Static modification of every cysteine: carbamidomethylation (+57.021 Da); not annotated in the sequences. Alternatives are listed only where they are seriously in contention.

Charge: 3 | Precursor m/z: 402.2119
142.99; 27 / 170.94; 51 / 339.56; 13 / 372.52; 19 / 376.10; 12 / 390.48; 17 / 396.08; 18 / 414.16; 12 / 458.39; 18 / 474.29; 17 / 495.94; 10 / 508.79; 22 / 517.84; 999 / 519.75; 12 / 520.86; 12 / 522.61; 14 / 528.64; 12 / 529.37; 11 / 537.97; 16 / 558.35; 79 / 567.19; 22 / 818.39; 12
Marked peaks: 517.84 [y9++] | 567.19 [y10++] | 170.94 [b2] | 508.79 [y9-H2O++] | 558.35 [y10-H2O++] | 142.99 [a2]
ID: AVSESLGEERK
Confidence in the match: 99%
Modified residues: none
Formula: C49H85N15O20
Intensity explained: 84%
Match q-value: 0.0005
Species: Trichococcus patagoniensis

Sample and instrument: This sample is of Trichococcus patagoniensis origin. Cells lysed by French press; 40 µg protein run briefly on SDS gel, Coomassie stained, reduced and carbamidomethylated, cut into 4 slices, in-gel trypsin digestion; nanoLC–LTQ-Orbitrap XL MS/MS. Experimental condition: strain: DSM 18806T; material: cells; treatment: growth at 30 °C; extract: French press lysate, in-gel tryptic digest; fraction: gel slice b. Protease for the digest: trypsin. The fragmentation method was CID. Fragments were measured at unit resolution, so match them within 0.5 m/z.